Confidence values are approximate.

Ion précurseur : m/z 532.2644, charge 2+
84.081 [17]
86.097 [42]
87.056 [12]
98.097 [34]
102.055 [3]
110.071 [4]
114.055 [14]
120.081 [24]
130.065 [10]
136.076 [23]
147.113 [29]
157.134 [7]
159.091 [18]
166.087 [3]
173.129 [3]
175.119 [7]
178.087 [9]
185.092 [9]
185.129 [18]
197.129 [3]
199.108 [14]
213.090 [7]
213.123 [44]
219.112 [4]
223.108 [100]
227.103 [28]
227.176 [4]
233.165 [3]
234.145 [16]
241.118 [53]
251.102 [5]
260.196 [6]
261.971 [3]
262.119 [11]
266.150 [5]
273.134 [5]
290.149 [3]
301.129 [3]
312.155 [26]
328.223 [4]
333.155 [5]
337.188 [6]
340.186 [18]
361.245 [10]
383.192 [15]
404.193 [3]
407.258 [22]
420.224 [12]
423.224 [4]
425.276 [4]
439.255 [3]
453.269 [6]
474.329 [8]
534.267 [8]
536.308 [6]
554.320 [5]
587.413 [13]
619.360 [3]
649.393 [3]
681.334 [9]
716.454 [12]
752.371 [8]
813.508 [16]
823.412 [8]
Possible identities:
1) (+26.02)-VDAAFNWSK, 0.90
Calculated monoisotopic mass: 1062.5134 Da
Precursor neutral mass: 1062.514 Da
Order not fixed by the main ion series: V1-D2
Peak assignments:
y1: 147.113
y2: 234.145
y3: 420.224
y4: 534.267
y5: 681.334
y6: 752.371
y7: 823.412
b2: 241.118
b3: 312.155
b4: 383.192
b2-H2O: 223.108
a1: 98.097
a2: 213.123
int. AF: 219.112
int. FN: 262.119
int. NW-CO: 273.134
int. AAF: 290.149
int. NW: 301.129
int. AFN: 333.155
int. AAFN: 404.193
imm. K-NH3: 84.081
imm. N: 87.056
imm. F: 120.081
imm. W: 159.091

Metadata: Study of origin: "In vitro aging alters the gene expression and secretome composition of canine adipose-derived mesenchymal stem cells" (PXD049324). Sample: Canis lupus familiaris. Sample details: strain: adipose-derived mesenchymal stem cells; material: secretome (conditioned culture medium); health: healthy donor; medium: serum-free DMEM low glucose, 48 h; extract: TCA/deoxycholate protein precipitation, trypsin digest. Proteins were subjected to digestion with trypsin. Acquired on Q Exactive Plus.